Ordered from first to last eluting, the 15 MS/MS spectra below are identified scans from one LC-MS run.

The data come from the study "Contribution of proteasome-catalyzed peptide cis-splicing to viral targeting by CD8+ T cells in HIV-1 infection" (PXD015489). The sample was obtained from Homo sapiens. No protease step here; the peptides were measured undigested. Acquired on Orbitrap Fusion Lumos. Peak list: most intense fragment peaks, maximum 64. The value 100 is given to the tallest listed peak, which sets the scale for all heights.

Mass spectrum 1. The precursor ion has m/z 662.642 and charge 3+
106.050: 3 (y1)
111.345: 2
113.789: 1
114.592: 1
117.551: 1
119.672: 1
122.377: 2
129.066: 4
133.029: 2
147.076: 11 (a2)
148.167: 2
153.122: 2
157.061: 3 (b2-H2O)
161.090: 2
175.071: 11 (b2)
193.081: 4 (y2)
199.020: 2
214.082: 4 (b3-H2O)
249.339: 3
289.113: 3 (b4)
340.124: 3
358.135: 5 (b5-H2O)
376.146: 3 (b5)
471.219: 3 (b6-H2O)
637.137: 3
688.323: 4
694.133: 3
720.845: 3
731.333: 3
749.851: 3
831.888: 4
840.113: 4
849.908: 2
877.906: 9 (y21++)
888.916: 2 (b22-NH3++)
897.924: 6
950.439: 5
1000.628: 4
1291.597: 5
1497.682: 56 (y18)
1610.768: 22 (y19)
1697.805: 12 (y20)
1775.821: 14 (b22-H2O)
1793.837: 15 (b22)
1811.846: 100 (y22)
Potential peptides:
  SSGGSIGGRGSSSGGVKSSGGSSS (0.90)
PTMs: none
Theoretical neutral mass: 1984.9046 Da
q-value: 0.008
Observed mass: 1984.904 Da
Order not fixed by the main ion series: G7-S22

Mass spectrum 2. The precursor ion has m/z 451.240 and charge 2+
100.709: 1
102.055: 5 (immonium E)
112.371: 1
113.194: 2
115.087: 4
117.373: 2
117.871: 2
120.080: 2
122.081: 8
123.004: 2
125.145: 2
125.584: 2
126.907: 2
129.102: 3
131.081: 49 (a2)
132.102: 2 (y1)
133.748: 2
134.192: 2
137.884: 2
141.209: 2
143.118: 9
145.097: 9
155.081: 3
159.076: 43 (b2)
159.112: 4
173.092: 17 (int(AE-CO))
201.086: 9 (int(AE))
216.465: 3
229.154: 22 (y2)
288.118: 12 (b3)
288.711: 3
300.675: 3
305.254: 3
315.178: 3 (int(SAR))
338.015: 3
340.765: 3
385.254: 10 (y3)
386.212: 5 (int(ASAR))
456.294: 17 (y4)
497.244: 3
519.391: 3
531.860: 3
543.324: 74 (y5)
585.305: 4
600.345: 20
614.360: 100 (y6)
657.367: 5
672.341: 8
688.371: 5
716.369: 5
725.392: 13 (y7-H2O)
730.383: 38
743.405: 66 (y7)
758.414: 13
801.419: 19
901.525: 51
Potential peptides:
  SAEASARPL (0.99)
PTMs: none
Theoretical neutral mass: 900.4665 Da
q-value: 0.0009
Observed mass: 900.465 Da
Order not fixed by the main ion series: S1-A2

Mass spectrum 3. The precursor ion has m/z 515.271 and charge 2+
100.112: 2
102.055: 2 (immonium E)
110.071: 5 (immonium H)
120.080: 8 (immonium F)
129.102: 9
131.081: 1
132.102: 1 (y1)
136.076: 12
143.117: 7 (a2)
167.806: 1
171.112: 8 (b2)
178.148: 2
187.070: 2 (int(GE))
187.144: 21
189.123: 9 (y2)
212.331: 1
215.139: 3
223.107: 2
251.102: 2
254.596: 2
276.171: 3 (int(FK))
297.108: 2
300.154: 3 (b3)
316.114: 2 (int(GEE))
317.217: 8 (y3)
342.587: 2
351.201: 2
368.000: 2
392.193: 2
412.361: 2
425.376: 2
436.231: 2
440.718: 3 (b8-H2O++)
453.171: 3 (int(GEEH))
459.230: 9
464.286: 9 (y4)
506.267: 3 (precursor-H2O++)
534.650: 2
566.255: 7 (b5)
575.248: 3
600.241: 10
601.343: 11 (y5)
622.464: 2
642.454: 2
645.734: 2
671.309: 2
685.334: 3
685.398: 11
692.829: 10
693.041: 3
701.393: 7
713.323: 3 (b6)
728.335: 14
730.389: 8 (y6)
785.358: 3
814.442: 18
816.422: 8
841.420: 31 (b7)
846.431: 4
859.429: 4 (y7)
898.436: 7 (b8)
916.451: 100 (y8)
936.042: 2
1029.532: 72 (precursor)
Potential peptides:
  LGEEHFKGL (0.99)
PTMs: none
Theoretical neutral mass: 1028.5291 Da
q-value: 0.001
Observed mass: 1028.527 Da
Order not fixed by the main ion series: none

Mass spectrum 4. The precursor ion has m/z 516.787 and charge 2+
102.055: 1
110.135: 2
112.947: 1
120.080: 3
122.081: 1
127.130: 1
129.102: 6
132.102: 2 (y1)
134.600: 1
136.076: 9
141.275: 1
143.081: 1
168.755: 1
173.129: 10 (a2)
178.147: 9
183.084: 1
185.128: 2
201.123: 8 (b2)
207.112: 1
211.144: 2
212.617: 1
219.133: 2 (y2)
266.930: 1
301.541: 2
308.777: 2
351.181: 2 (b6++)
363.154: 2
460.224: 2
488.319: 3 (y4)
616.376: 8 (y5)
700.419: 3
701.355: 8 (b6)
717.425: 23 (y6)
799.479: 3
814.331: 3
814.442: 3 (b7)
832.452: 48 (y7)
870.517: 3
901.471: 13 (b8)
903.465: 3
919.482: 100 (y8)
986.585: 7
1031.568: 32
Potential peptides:
  ISDTQRISL (0.99)
PTMs: none
Theoretical neutral mass: 1031.5611 Da
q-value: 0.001
Observed mass: 1031.559 Da
Order not fixed by the main ion series: none

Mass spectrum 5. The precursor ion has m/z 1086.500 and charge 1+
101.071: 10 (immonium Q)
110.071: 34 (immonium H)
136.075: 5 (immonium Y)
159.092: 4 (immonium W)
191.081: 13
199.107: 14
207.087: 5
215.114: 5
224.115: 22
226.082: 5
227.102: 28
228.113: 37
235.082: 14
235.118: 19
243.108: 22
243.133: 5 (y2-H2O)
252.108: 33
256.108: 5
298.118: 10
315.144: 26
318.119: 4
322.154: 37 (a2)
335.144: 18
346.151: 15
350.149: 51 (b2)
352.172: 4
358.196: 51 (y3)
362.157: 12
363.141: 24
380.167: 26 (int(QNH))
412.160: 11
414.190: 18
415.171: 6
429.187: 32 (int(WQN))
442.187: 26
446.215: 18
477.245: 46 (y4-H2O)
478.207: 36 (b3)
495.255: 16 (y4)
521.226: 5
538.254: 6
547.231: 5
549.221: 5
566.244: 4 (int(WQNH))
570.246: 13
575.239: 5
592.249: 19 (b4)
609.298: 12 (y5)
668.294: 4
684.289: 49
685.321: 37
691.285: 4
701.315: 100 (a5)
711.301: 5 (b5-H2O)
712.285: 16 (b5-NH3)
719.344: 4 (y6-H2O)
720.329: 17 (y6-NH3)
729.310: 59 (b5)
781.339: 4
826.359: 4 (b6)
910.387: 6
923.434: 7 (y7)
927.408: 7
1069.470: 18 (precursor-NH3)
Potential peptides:
  YWQNHPEL (0.99)
PTMs: none
Theoretical neutral mass: 1085.4930 Da
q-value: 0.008
Observed mass: 1085.493 Da
Order not fixed by the main ion series: E7-L8

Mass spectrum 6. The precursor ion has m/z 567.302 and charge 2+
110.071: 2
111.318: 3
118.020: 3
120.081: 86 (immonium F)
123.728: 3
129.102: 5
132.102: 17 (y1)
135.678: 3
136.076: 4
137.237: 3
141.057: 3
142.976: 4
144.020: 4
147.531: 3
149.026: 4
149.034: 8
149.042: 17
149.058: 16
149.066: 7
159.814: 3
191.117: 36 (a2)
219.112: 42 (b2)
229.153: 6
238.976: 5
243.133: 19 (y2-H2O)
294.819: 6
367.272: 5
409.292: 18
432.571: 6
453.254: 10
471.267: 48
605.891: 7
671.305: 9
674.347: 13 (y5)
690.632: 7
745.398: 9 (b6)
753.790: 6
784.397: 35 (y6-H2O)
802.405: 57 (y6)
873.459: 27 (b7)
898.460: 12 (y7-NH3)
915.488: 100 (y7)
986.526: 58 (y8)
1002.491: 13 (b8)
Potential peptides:
  FALQREQEL (0.99)
PTMs: none
Theoretical neutral mass: 1132.5877 Da
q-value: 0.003
Observed mass: 1132.589 Da
Order not fixed by the main ion series: R5-E6

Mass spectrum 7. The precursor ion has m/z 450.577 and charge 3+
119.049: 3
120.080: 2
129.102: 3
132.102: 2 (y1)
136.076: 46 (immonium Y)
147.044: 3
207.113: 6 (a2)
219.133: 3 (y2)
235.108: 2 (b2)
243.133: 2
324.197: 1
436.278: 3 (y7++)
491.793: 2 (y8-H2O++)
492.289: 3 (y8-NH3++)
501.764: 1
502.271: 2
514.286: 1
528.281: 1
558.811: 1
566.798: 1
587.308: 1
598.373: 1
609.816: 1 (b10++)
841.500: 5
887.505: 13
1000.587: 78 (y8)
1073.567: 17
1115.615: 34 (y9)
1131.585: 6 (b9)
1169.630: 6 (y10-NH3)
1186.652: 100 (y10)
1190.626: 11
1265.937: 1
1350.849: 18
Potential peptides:
  YADERLRINSL (0.99)
PTMs: none
Theoretical neutral mass: 1348.7099 Da
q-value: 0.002
Observed mass: 1348.709 Da
Order not fixed by the main ion series: R5-N9

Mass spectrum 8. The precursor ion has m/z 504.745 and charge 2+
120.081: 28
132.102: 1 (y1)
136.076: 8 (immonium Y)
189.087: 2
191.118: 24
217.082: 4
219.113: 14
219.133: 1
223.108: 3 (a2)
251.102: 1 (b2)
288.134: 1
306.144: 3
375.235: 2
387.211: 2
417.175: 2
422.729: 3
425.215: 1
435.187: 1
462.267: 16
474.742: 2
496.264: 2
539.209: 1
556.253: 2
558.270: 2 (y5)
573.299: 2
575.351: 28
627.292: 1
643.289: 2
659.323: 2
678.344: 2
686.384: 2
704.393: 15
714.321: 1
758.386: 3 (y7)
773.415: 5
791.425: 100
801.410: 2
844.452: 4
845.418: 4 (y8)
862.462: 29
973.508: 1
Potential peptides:
  YSSISHMAL (0.90)
PTMs: none
Theoretical neutral mass: 1007.4746 Da
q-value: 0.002
Observed mass: 1007.475 Da
Order not fixed by the main ion series: S3-I4, S5-A8
Looks chimeric with: FASELSRSL, 2+, precursor 505.27. Ions: b2 219.113, y2 219.133, b3 306.144, y3 375.235, b4 435.187, y4 462.267, y5 575.351, y6 704.393, y7 791.425, y8 862.462

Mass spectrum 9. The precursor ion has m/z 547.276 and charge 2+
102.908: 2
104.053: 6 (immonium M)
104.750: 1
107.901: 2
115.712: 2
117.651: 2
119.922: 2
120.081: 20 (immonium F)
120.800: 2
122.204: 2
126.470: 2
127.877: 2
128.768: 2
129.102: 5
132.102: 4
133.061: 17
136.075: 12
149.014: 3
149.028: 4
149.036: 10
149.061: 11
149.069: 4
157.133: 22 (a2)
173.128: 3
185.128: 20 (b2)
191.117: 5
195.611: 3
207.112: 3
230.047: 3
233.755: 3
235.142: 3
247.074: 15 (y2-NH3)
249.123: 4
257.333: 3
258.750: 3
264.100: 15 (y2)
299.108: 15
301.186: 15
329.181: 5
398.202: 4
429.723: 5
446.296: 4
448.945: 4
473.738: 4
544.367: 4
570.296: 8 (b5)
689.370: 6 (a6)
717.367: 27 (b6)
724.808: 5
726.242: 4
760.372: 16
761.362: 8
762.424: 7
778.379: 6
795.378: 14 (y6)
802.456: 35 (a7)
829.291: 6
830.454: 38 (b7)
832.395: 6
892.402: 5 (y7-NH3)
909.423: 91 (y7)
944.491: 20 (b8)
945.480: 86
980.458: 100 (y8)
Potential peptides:
  IANDRFINM (0.99)
PTMs: none
Theoretical neutral mass: 1092.5386 Da
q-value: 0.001
Observed mass: 1092.537 Da
Order not fixed by the main ion series: D4-R5

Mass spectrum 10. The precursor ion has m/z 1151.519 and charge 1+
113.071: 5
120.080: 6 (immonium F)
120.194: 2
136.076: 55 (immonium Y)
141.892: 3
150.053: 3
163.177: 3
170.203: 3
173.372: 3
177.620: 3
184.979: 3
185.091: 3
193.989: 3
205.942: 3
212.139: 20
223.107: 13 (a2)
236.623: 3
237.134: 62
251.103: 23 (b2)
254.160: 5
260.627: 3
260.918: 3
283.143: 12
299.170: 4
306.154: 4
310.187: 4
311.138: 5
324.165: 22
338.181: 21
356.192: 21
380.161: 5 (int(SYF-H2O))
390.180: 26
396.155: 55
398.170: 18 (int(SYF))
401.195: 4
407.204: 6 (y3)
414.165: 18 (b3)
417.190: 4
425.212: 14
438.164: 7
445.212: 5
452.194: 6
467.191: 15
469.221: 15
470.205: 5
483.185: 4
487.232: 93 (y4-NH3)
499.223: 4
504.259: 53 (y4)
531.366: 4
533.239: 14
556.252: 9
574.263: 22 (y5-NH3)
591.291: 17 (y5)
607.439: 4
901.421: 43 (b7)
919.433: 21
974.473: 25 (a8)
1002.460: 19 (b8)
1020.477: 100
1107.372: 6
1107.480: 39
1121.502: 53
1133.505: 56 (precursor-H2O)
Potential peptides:
  YSYFSPRTM (0.99)
PTMs: none
Theoretical neutral mass: 1150.5117 Da
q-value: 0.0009
Observed mass: 1150.512 Da
Order not fixed by the main ion series: Y1-S2

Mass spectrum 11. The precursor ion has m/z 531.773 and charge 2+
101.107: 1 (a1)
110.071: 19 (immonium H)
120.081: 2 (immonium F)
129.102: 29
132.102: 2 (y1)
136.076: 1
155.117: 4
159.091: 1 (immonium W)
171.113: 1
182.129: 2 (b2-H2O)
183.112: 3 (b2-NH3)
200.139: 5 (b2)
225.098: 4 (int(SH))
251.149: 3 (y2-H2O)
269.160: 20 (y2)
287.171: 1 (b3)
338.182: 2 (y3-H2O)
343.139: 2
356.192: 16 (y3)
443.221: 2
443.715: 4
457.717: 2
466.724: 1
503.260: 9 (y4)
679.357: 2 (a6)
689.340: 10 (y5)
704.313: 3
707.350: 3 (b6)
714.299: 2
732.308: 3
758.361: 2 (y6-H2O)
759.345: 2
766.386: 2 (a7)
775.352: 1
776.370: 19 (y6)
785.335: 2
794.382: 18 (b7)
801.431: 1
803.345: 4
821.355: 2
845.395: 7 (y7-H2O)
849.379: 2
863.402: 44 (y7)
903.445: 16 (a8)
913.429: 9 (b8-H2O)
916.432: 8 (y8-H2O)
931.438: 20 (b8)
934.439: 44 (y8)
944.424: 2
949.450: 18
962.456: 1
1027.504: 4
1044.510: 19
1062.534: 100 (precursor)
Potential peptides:
  KASSWFSHL (0.99)
PTMs: none
Theoretical neutral mass: 1061.5294 Da
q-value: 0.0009
Observed mass: 1061.531 Da
Order not fixed by the main ion series: none

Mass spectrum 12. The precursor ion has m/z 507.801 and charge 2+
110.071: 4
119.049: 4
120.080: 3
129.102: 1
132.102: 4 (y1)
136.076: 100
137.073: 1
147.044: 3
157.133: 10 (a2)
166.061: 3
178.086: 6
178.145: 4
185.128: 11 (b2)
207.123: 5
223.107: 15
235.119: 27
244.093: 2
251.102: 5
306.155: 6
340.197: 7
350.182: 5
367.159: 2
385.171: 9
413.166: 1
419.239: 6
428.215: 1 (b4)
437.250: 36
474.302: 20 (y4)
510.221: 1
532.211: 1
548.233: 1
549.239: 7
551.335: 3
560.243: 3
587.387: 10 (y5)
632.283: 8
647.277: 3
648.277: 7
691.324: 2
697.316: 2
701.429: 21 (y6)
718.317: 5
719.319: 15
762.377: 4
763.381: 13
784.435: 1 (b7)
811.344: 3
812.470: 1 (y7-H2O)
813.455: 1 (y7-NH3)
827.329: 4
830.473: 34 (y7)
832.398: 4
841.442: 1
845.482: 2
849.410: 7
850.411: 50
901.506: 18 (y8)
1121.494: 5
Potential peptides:
  LAENISRVL (0.99)
PTMs: none
Theoretical neutral mass: 1013.5869 Da
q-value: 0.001
Observed mass: 1013.587 Da
Order not fixed by the main ion series: S6-R7

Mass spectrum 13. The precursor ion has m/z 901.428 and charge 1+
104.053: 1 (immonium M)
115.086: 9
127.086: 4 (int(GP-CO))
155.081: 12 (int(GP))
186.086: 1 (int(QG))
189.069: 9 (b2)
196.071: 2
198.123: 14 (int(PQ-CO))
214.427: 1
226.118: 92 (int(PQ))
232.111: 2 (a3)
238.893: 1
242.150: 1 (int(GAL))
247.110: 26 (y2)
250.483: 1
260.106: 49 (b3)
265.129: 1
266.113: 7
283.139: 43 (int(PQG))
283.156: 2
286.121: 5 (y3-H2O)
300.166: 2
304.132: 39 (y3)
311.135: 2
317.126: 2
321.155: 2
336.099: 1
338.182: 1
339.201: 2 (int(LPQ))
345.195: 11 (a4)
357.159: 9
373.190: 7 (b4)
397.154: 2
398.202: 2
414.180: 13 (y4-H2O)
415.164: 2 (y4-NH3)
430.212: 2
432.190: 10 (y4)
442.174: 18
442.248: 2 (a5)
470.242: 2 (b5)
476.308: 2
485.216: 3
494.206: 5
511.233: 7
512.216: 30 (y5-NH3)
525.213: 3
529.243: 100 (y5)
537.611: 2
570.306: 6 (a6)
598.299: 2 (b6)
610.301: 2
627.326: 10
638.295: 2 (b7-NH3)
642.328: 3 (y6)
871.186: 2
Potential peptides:
  MGALPQGPM (0.99)
PTMs: none
Theoretical neutral mass: 900.4197 Da
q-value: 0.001
Observed mass: 900.421 Da
Order not fixed by the main ion series: M1-G2, P8-M9

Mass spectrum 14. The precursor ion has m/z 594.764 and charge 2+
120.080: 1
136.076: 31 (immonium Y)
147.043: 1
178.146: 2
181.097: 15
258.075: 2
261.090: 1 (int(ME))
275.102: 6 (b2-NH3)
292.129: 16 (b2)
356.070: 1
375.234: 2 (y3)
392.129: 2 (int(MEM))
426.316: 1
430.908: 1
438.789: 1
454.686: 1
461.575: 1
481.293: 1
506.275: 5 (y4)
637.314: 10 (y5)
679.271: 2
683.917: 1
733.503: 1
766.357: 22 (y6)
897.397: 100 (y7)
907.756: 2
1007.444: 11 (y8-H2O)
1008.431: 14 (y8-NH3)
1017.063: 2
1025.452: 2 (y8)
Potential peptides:
  YQMEMMRSL (0.99)
PTMs: none
Theoretical neutral mass: 1187.5137 Da
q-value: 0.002
Observed mass: 1187.513 Da
Order not fixed by the main ion series: R7-L9

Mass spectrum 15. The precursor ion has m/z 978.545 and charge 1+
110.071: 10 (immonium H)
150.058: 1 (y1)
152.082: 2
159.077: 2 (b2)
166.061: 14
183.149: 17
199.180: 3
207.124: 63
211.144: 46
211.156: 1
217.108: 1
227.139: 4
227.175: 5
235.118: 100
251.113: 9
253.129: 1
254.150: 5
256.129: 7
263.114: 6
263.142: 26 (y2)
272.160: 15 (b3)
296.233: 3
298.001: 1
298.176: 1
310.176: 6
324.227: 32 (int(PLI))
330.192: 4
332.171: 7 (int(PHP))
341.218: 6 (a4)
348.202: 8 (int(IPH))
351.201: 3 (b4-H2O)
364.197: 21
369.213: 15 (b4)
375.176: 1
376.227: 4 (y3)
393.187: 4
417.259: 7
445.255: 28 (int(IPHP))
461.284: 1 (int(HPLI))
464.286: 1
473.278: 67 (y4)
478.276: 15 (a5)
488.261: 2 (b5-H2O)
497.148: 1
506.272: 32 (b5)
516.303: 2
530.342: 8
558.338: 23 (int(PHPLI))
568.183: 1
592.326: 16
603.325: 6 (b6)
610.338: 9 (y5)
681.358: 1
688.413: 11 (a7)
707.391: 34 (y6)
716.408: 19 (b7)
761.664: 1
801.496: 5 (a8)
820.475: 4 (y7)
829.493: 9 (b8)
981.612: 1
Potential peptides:
  SAIPHPLIM (0.99)
PTMs: none
Theoretical neutral mass: 977.5368 Da
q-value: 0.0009
Observed mass: 977.538 Da
Order not fixed by the main ion series: S1-A2